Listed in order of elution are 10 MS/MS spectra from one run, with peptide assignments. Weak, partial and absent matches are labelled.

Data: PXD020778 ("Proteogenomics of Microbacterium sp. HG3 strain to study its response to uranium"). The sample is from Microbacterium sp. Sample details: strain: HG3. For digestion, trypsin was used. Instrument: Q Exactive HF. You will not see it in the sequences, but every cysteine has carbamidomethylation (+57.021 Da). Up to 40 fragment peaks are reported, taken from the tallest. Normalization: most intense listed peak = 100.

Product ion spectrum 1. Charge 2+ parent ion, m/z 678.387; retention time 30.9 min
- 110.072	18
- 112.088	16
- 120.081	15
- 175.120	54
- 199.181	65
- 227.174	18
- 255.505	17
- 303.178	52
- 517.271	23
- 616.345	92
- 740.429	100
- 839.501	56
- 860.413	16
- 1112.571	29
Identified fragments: 175.12 y1+ +R | 517.27 y5+ | 616.35 y6+ +V | 860.41 y8+ +ED | 227.17 b2+ +LI | 740.43 b6+ | 839.50 b7+ +V | 1112.57 y10-NH3+ | 199.18 a2+ | 112.09 imm R-NH3
Top hit: LILREDVPTSGR, probability 90%
Modified residues: none | Intensity explained: 82% | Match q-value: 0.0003 | Residues whose order the peaks leave open: L3-R4, E5-D6, P8-G11

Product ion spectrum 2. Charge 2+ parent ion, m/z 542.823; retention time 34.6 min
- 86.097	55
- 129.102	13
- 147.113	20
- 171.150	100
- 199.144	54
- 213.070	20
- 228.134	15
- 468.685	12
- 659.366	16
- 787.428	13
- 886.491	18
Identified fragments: 147.11 y1+ +K | 659.37 y6+ | 787.43 y7+ +Q | 886.49 y8+ +V | 199.14 b2+ +VV | 129.10 y1-H2O+ | 171.15 a2+ | 228.13 int(VQ) | 86.10 imm L/I
Top hit: VVVQVDGQLK, probability 90%
Modified residues: none | Intensity explained: 91% | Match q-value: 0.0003 | Residues whose order the peaks leave open: V5-L9

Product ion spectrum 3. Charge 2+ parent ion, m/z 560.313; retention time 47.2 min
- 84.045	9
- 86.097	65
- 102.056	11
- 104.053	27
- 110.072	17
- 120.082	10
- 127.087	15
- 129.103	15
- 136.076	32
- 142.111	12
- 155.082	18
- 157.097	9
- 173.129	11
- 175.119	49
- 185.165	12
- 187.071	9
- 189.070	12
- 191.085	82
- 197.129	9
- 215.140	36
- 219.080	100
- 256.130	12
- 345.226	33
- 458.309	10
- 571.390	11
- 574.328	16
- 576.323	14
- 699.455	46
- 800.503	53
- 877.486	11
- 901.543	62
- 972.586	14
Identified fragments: 175.12 y1+ +R | 345.23 y3+ +GL | 458.31 y4+ +I | 571.39 y5+ +L | 699.46 y7+ +GA | 800.50 y8+ +T | 901.54 y9+ +T | 972.59 y10+ +A | 219.08 b2+ +M[+15.9949]A | 155.08 b2-CH4SO+ | 256.13 b3-CH4SO+ | 191.09 a2+ | 86.10 imm L/I | 104.05 imm M
Top hit: M[+15.9949]ATTGALIGLR, probability 99%
Modified residues: oxidation on M1 | Intensity explained: 69% | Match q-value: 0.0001 | Residues whose order the peaks leave open: G5-A6, G9-L10

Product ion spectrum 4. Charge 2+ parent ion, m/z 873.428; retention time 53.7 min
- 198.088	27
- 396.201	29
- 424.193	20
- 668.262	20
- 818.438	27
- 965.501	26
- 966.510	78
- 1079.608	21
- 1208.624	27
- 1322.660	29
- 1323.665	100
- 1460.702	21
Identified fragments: 818.44 y8+ | 965.50 y9+ +F | 1322.66 y12+ +DEL | 424.19 b5+ | 668.26 b7+ +DE | 198.09 b3-H2O+ | 396.20 a5+
Top hit: GSAAHDELFATAEGITR, probability 90%
Modified residues: none | Intensity explained: 42% | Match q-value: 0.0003 | Residues whose order the peaks leave open: G1-H5, D6-E7, A10-R17

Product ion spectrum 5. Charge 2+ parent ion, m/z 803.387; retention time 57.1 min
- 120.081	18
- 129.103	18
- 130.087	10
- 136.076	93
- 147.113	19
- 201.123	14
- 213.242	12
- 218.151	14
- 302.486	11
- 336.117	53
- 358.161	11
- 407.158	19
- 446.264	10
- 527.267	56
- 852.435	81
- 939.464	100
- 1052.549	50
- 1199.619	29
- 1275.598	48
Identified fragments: 527.27 y4+ | 852.44 y7+ +PID | 939.46 y8+ +S | 1052.55 y9+ +L | 1199.62 y10+ +F | 336.12 b3+ +GDY | 407.16 b4+ +A | 201.12 int(LS) | 120.08 imm F | 136.08 imm Y
Top hit: GDYAFLSPIDHTNR, probability 90%
Modified residues: none | Intensity explained: 77% | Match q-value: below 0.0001 | Residues whose order the peaks leave open: G1-Y3, P8-D10, H11-R14

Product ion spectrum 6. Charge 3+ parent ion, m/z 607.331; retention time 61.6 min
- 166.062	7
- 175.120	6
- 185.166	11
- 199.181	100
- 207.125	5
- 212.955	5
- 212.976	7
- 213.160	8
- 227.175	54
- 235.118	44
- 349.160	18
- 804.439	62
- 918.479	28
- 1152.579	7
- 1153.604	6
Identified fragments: 175.12 y1+ +R | 804.44 y8+ | 918.48 y9+ +N | 1152.58 y11+ +PH | 227.18 b2+ +II | 199.18 a2+ | 185.17 int(LV-CO) | 207.13 int(PH-CO) | 213.16 int(LV) | 235.12 int(PH) | 349.16 int(PHN)
Top hit: IILVNDPHNPTGAVFGR, probability 90%
Modified residues: none | Intensity explained: 93% | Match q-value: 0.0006 | Residues whose order the peaks leave open: L3-D6, P7-H8, P10-G16

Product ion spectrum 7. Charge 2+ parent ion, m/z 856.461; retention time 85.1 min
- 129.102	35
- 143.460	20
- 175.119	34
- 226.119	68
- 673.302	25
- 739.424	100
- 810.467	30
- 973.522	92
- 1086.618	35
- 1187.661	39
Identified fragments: 175.12 y1+ +R | 739.42 y6+ | 810.47 y7+ +A | 973.52 y8+ +Y | 1086.62 y9+ +L | 1187.66 y10+ +T | 226.12 int(PQ)
Top hit: IGPQETLYAPAPLWR, probability 90%
Modified residues: none | Intensity explained: 83% | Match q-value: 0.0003 | Residues whose order the peaks leave open: I1-E5, P10-W14

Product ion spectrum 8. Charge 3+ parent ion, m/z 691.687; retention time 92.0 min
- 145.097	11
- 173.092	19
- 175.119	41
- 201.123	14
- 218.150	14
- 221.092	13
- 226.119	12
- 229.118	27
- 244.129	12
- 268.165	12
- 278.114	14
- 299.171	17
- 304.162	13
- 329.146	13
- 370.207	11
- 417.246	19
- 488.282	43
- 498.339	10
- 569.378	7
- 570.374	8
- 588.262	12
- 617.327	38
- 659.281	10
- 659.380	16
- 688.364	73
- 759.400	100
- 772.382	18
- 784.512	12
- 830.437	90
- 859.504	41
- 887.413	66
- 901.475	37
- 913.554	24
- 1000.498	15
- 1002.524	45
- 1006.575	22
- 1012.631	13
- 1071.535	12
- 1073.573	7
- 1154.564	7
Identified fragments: 175.12 y1+ +R | 304.16 y2+ +E | 417.25 y3+ +I | 488.28 y4+ +A | 617.33 y5+ +E | 688.36 y6+ +A | 759.40 y7+ +A | 830.44 y8+ +A | 901.48 y9+ +A | 1002.52 y10+ +T | 588.26 b6+ | 772.38 b8+ +AI | 887.41 b9+ +D | 1000.50 b10+ +L | 1071.54 b11+ +A | 1154.56 b12-H2O+ | 145.10 int(AT-CO) | 173.09 int(AT) | 201.12 int(ID-CO) | 229.12 int(ID) | 244.13 int(DK)
Top hit: ADKGTDAIDLATAAAAEAIER, probability 99%
Modified residues: none | Intensity explained: 72% | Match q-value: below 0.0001 | Residues whose order the peaks leave open: A1-D6, A7-I8
Probable second peptide in the scan: GLQAVETLAPLLR/2 at m/z 690.91, with 299.17 b3+ | 370.21 b4+ | 498.34 y4+ | 569.38 y5+

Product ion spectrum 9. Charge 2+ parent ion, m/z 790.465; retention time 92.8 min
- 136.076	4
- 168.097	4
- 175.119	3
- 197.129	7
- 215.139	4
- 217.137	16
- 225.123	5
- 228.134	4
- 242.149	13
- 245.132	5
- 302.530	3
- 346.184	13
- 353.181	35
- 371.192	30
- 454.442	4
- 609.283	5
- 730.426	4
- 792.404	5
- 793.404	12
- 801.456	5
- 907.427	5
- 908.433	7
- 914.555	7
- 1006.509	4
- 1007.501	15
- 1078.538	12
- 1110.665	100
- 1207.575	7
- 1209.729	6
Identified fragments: 175.12 y1+ +R | 730.43 y6+ | 801.46 y7+ +A | 914.56 y8+ +I | 1110.67 y10+ +PV | 1209.73 y11+ +V | 371.19 b3+ +ELQ | 225.12 b2-H2O+ | 353.18 b3-H2O+ | 215.14 a2+ | 197.13 int(VP) | 228.13 int(QV) | 242.15 int(LQ)
Top hit: ELQVPVIALSQLNR, probability 90%
Modified residues: none | Intensity explained: 65% | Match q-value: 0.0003 | Residues whose order the peaks leave open: E1-Q3, P5-V6, L9-N13

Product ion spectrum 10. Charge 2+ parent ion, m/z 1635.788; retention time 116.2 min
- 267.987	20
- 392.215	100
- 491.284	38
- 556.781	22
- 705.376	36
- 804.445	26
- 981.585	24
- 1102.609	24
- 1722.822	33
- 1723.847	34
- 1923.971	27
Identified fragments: 392.22 y4+ | 491.28 y5+ +V | 705.38 y7+ +DV | 804.45 y8+ +V | 1102.61 y11+ +GQL
Top hit: TADAGDYNLGQELTVDGTFEAGQLVDVVGTSK, probability 60%; or other, probability 40%